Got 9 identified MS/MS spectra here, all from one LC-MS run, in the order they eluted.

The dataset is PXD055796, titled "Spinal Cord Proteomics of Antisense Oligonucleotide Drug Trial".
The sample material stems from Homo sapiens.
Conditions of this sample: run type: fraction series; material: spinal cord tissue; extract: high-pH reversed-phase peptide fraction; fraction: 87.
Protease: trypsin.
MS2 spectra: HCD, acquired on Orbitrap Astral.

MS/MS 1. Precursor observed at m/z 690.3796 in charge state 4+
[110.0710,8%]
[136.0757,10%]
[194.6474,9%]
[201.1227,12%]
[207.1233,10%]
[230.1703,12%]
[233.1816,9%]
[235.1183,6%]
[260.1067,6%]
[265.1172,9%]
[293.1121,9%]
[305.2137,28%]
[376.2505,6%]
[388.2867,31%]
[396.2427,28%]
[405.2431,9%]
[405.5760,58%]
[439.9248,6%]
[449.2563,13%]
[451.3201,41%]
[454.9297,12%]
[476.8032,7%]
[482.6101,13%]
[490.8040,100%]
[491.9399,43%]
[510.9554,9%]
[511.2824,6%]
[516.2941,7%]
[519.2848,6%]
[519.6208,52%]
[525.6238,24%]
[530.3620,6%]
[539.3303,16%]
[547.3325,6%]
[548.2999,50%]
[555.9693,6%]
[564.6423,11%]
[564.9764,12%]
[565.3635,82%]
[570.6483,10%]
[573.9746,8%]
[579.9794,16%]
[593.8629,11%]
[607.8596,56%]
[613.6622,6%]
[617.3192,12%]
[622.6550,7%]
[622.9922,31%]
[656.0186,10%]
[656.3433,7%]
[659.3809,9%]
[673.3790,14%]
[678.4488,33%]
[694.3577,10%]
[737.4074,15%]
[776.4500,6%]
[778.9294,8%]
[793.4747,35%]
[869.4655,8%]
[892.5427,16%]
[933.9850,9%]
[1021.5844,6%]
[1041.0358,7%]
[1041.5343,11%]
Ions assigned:
ion	m/z
y1+ +K[+304.2071]	451.3201
y2+ +N	565.3635
y3+ +L	678.4488
y4+ +D	793.4747
y5+ +V	892.5427
y6+ +E	1021.5844
b1+ +[+304.2071]-A	376.2505
b3+ +GD	548.2999
b4++ +K[+304.2071]	490.8040
b5++ +P	539.3303
b6++ +H	607.8596
b6+++	405.5760
b7++ +M	673.3790
b7+++	449.2563
b8++ +Q	737.4074
b8+++	491.9399
b9+++ +T	525.6238
b10++ +Y	869.4655
b10+++	579.9794
b11++ +E	933.9850
b11+++	622.9922
b12+++ +V	656.0186
b13++ +D	1041.0358
b13+++	694.3577
y4-NH3+	776.4500
b9-H2O++	778.9294
internal PH-CO	207.1233
internal PH	235.1183
internal MQ	260.1067
internal TY	265.1172
internal YE	293.1121
internal K[+304.2071]P	530.3620
imm(H)	110.0710
imm(Y)	136.0757
cleaved tag	305.2137
b13++ isotope	1041.5343
ID: [+304.2071]-AGDK[+304.2071]PHMQTYEVDLNK[+304.2071]
How sure: 99%
PTMs: a TMTpro tag on the N-terminus, a TMTpro tag on K4 and a TMTpro tag on K16
Calculated monoisotopic mass: 2757.4941 Da
Bond coverage: 14 of 15
Protein's organism: Homo sapiens

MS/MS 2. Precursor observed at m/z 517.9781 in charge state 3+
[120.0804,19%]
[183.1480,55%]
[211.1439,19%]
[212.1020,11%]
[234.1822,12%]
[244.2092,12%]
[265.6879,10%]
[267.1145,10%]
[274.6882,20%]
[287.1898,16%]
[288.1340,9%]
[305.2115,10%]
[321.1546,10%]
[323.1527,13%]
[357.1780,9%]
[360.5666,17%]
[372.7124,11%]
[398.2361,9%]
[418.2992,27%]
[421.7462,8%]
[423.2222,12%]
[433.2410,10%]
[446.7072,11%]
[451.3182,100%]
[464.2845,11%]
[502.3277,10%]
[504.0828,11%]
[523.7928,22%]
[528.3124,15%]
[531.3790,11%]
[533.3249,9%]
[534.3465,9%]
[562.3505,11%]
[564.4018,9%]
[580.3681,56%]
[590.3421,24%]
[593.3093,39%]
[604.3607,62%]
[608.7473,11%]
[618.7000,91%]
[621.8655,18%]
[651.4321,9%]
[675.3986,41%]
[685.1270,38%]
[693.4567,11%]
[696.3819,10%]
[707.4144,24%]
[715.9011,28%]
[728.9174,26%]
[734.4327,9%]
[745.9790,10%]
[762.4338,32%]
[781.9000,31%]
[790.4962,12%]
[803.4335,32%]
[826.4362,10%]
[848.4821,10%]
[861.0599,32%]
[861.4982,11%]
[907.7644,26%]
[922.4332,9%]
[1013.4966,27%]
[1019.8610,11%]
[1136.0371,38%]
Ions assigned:
ion	m/z
y1+ +K[+304.2071]	451.3182
y2+ +E	580.3681
y3+ +L	693.4567
y4+ +P	790.4962
b1+ +[+304.2071]-I	418.2992
b2+ +D	533.3249
b3+ +A	604.3607
b4+ +A	675.3986
b5+ +S	762.4338
y2-H2O+	562.3505
a5+	734.4327
cleaved tag	305.2115
ID: [+304.2071]-IDAASPLEK[+304.2071]
How sure: 99%
PTMs: a TMTpro tag on the N-terminus and a TMTpro tag on K9
Calculated monoisotopic mass: 1550.9165 Da
Bond coverage: 8 of 8

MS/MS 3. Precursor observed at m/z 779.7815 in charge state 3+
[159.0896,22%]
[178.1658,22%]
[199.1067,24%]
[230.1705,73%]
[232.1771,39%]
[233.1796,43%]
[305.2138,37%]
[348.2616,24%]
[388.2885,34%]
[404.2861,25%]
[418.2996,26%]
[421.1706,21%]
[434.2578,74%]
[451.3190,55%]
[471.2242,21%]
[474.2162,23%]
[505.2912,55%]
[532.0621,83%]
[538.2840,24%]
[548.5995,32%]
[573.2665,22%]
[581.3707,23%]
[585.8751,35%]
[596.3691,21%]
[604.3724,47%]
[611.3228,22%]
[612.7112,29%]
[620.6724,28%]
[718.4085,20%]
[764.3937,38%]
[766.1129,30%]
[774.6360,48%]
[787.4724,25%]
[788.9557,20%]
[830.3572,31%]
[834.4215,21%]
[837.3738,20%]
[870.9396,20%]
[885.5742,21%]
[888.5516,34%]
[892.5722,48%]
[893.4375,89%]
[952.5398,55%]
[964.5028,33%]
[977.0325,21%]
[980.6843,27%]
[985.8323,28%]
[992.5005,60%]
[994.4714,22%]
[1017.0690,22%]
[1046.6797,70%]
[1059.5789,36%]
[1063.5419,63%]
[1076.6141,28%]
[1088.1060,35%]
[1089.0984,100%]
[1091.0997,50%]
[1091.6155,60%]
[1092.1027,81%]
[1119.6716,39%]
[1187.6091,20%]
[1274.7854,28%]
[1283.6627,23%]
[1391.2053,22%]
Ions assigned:
ion	m/z
y1+ +K[+304.2071]	451.3190
y3+ +YK[+304.2071]	1046.6797
y4++ +D	581.3707
y5+ +L	1274.7854
y8++ +EVA	787.4724
y11++ +AVC[+57.0215]	952.5398
b1+ +[+304.2071]-E	434.2578
b2+ +A	505.2912
b3+ +V	604.3724
b4+ +C[+57.0215]	764.3937
b5+ +E	893.4375
b6+ +V	992.5005
b7+ +A	1063.5419
a6+	964.5028
cleaved tag	305.2138
ID: [+304.2071]-EAVC[+57.0215]EVALDYK[+304.2071]K[+304.2071]
How sure: 99%
PTMs: a TMTpro tag on the N-terminus, carbamidomethylation on C4, a TMTpro tag on K11 and a TMTpro tag on K12
Calculated monoisotopic mass: 2336.3232 Da
Bond coverage: 10 of 11
Protein's organism: Homo sapiens

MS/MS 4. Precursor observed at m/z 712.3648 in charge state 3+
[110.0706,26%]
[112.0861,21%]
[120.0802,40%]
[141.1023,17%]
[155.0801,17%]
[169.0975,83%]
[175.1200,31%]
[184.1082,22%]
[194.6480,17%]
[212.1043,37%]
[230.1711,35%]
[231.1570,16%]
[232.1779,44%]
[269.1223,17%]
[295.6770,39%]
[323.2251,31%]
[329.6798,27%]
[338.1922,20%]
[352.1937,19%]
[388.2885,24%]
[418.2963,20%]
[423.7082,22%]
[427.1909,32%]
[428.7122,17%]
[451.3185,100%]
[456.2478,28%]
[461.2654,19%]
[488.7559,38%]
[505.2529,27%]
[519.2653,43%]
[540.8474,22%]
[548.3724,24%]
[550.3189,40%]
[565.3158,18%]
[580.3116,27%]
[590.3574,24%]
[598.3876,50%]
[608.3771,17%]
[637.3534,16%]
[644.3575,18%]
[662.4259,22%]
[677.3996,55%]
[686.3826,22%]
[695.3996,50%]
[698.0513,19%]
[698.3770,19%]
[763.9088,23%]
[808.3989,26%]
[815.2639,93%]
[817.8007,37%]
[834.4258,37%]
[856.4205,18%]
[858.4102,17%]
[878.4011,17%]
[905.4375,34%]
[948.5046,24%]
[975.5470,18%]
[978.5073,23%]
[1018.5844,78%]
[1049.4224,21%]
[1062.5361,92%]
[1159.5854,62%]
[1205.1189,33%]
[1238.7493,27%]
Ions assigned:
ion	m/z
y1+ +R	175.1200
y4+ +LC[+57.0215]G	505.2529
y9+	1062.5361
y10+ +P	1159.5854
y10++	580.3116
b3+ +[+304.2071]-SSA	550.3189
b4+ +S	637.3534
b2-H2O+	461.2654
imm(R-NH3)	112.0861
imm(F)	120.0802
ID: [+304.2071]-SSASGPNAPPALFELC[+57.0215]GR
How sure: 90%
PTMs: a TMTpro tag on the N-terminus and carbamidomethylation on C16
Calculated monoisotopic mass: 2134.0802 Da
Bond coverage: 6 of 17
Protein's organism: Homo sapiens

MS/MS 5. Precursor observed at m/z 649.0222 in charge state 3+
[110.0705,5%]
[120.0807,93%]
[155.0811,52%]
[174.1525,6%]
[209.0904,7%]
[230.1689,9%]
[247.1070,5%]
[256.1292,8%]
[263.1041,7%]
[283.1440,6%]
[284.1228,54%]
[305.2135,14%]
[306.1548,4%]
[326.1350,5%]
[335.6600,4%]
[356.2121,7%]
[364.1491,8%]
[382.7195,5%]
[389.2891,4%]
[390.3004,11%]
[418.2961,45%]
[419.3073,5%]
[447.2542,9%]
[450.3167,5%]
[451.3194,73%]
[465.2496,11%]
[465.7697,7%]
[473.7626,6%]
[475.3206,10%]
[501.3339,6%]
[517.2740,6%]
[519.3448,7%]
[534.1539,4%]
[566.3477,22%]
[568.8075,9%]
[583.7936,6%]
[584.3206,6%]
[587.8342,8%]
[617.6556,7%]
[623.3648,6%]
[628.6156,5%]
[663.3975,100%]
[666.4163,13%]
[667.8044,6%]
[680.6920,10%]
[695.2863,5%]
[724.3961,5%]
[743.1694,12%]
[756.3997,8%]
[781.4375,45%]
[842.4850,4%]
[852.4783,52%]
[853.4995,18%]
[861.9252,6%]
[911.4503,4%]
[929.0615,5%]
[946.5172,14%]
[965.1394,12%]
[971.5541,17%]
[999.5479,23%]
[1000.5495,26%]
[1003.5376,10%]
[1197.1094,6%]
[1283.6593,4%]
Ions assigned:
ion	m/z
y1+ +K[+304.2071]	451.3194
y2+ +D	566.3477
y3+ +P	663.3975
y6+ +PGE	946.5172
y6++	473.7626
b1+ +[+304.2071]-I	418.2961
b2+ +T	519.3448
b3+ +F	666.4163
b4+ +D	781.4375
b5+ +A	852.4783
b6+ +F	999.5479
y6-NH3++	465.2496
b2-H2O+	501.3339
a1+	390.3004
a6+	971.5541
internal PG	155.0811
internal FD	263.1041
internal PGE	284.1228
internal TFD	364.1491
imm(F)	120.0807
cleaved tag	305.2135
b6+ isotope	1000.5495
ID: [+304.2071]-ITFDAFPGEPDK[+304.2071]
How sure: 99%
PTMs: a TMTpro tag on the N-terminus and a TMTpro tag on K12
Calculated monoisotopic mass: 1944.0490 Da
Bond coverage: 9 of 11
Protein's organism: Homo sapiens

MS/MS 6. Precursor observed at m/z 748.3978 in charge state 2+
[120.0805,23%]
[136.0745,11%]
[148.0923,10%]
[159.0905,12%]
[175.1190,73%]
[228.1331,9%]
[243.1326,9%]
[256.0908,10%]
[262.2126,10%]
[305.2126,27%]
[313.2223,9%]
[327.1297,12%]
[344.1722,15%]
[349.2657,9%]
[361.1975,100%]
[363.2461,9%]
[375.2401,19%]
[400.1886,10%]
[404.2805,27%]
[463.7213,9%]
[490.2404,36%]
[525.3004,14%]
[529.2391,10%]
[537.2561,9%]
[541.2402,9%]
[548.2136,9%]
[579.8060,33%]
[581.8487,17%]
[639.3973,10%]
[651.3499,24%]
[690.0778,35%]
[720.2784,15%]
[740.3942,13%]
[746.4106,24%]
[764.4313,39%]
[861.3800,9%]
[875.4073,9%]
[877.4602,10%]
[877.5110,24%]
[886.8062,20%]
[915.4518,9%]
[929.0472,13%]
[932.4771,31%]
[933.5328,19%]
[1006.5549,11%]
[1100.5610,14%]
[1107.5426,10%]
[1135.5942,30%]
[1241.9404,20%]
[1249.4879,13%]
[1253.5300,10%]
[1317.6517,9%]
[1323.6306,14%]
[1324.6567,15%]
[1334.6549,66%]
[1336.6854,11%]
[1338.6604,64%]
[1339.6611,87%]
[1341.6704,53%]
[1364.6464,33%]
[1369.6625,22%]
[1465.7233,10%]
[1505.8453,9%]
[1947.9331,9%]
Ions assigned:
ion	m/z
y1+ +R	175.1190
y2+ +W	361.1975
y3+ +E	490.2404
y7+	932.4771
b1+ +[+304.2071]-V	404.2805
b3+ +C[+57.0215]S	651.3499
b4+ +L	764.4313
b5+ +L	877.5110
b6+ +E	1006.5549
b7+ +E	1135.5942
y2-NH3+	344.1722
y7-NH3+	915.4518
b4-H2O+	746.4106
imm(W)	159.0905
cleaved tag	305.2126
ID: [+304.2071]-VC[+57.0215]SLLEEWR
How sure: 99%
PTMs: a TMTpro tag on the N-terminus and carbamidomethylation on C2
Calculated monoisotopic mass: 1494.7825 Da
Bond coverage: 8 of 8
Protein's organism: Homo sapiens

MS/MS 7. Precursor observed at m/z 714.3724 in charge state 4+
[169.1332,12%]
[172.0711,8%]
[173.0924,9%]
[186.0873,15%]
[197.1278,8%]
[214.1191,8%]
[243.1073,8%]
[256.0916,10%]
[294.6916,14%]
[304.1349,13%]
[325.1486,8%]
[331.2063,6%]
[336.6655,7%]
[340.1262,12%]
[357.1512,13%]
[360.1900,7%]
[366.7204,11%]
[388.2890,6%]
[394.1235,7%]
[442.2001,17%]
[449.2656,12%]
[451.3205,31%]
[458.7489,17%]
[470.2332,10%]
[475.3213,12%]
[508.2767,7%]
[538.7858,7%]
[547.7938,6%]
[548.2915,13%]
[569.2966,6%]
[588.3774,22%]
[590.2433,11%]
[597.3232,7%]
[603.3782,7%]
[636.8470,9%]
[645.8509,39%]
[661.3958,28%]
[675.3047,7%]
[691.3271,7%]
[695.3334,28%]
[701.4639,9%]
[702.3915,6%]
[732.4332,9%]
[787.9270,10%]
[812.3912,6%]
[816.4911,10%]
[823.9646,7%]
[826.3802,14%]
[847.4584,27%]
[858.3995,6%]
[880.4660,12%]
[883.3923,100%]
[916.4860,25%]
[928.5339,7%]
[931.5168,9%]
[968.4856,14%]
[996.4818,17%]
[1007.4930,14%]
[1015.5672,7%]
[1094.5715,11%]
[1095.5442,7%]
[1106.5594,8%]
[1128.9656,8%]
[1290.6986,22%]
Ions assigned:
ion	m/z
y1+ +K[+304.2071]	451.3205
y2+ +H	588.3774
y2++	294.6916
y3+ +I	701.4639
y4+ +D	816.4911
y5+ +D	931.5168
y6+ +Y	1094.5715
y6++	547.7938
y7++ +V	597.3232
y8+ +P	1290.6986
y8++	645.8509
y9++ +L	702.3915
y11++ +GN	787.9270
y13++ +NA	880.4660
b2+ +[+304.2071]-SG	449.2656
b4+ +MD	695.3334
b5+ +M	826.3802
b6+ +G	883.3923
b7+ +I	996.4818
b8+ +V	1095.5442
y6-H2O++	538.7858
y8-H2O++	636.8470
a7+	968.4856
internal PV-CO	169.1332
internal GN	172.0711
internal NA	186.0873
internal PV	197.1278
internal VN	214.1191
internal NAG	243.1073
internal NAGN	357.1512
internal PVY	360.1900
internal YDD	394.1235
internal PVYDD	590.2433
ID: [+304.2071]-SGMDMGIVNAGNLPVYDDIHK[+304.2071]
How sure: 99%
PTMs: a TMTpro tag on the N-terminus and a TMTpro tag on K21
Calculated monoisotopic mass: 2853.4650 Da
Bond coverage: 16 of 20
Protein's organism: Homo sapiens

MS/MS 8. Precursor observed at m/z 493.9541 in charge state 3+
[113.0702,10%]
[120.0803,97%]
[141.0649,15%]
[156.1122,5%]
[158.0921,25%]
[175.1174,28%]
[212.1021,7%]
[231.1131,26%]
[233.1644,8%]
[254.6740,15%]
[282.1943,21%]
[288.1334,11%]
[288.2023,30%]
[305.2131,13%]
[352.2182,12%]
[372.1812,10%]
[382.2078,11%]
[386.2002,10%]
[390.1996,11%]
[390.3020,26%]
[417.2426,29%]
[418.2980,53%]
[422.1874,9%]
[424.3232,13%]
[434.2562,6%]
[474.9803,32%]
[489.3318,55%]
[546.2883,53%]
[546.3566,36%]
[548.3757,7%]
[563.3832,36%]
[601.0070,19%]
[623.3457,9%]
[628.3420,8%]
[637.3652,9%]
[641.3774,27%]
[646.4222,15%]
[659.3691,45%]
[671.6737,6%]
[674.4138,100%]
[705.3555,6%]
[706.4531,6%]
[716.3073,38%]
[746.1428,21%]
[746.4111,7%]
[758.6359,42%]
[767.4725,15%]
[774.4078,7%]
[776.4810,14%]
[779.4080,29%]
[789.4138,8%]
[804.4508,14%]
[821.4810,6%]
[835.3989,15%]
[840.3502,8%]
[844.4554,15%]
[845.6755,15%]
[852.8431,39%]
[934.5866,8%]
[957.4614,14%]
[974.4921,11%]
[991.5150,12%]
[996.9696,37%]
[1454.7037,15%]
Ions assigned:
ion	m/z
y1+ +R	175.1174
y2+ +L	288.2023
y3+ +E	417.2426
y4+ +E	546.2883
y5+ +L	659.3691
y8+ +GQF	991.5150
b1+ +[+304.2071]-L	418.2980
b2+ +A	489.3318
b3+ +G	546.3566
b4+ +Q	674.4138
b5+ +F	821.4810
y1-NH3+	158.0921
y6-NH3+	789.4138
y8-NH3+	974.4921
b5-NH3+	804.4508
a1+	390.3020
a4+	646.4222
internal FLE	390.1996
imm(F)	120.0803
cleaved tag	305.2131
ID: [+304.2071]-LAGQFLEELR
How sure: 99%
PTMs: a TMTpro tag on the N-terminus
Calculated monoisotopic mass: 1478.8418 Da
Bond coverage: 9 of 9
Protein's organism: Homo sapiens

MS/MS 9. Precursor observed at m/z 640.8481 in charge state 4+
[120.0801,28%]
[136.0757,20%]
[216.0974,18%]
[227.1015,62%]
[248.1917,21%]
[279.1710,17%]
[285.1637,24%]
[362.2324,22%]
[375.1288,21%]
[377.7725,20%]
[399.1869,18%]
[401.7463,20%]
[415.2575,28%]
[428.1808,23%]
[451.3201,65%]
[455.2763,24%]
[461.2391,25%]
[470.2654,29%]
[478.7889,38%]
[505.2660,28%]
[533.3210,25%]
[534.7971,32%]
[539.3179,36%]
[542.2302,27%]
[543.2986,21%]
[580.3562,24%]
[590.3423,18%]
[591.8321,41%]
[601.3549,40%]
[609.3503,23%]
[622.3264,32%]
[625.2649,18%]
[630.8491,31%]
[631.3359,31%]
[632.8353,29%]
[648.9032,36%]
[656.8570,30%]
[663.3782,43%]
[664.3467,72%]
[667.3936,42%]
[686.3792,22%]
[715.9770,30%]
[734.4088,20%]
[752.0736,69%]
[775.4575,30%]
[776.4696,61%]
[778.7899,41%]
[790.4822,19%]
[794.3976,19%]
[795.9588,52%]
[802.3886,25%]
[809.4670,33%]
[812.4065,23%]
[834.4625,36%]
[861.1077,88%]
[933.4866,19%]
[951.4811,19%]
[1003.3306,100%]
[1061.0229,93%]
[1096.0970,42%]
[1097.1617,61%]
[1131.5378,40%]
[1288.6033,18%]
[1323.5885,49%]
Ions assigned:
ion	m/z
y1+ +K[+304.2071]	451.3201
y2+ +E	580.3562
y3+ +S	667.3936
y5+ +AA	809.4670
b4+	734.4088
b6+ +QA	933.4866
imm(F)	120.0801
ID: [+304.2071]-SNVEQALNTFTEIAASEK[+304.2071]
How sure: 90%
PTMs: a TMTpro tag on the N-terminus and a TMTpro tag on K18
Calculated monoisotopic mass: 2559.3677 Da
Bond coverage: 6 of 17
Protein's organism: Homo sapiens